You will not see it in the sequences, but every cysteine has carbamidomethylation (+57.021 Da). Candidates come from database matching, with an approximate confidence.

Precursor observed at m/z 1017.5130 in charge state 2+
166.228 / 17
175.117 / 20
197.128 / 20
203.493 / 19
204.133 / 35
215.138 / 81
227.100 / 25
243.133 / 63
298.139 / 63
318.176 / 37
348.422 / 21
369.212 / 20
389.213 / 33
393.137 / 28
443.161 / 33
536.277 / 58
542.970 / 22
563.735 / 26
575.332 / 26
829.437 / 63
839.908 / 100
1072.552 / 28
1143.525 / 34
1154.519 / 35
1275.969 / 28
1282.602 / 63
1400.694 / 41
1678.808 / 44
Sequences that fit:
  EILPEAVKDTGDMVFANGK - 90%
Mods: none
Mass error: -1.2 ppm
Share of listed intensity explained: 59%
Backbone bonds with an ion: 8 of 18
Protein: Myelin regulatory factor (MYRF, Q9Y2G1)
Location: 643-661
Organism: Homo sapiens
Order taken from the database: E1-I2, P4-V7, D9-V14, G18-K19
Annotated peaks:
166.228 / 17 [?]
175.117 / 20 [?]
197.128 / 20 [?]
203.493 / 19 [?]
204.133 / 35 [y2]
215.138 / 81 [a2]
227.100 / 25 [internal PE]
243.133 / 63 [b2]
298.139 / 63 [internal PEA]
318.176 / 37 [y3]
348.422 / 21 [?]
369.212 / 20 [?]
389.213 / 33 [y4]
393.137 / 28 [?]
443.161 / 33 [?]
536.277 / 58 [y5]
542.970 / 22 [?]
563.735 / 26 [?]
575.332 / 26 [?]
829.437 / 63 [?]
839.908 / 100 [y16^2+]
1072.552 / 28 [?]
1143.525 / 34 [?]
1154.519 / 35 [y11]
1275.969 / 28 [?]
1282.602 / 63 [y12]
1400.694 / 41 [?]
1678.808 / 44 [y16]

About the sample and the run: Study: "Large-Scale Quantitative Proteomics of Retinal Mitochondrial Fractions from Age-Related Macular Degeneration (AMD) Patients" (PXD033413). Organism of origin: Homo sapiens. Experimental condition: material: retinal pigment epithelium, organelle-enriched fraction; clinical group: no AMD (Minnesota Grading System stage 1). The digestion used trypsin. Note that the instrument was Orbitrap Fusion Lumos.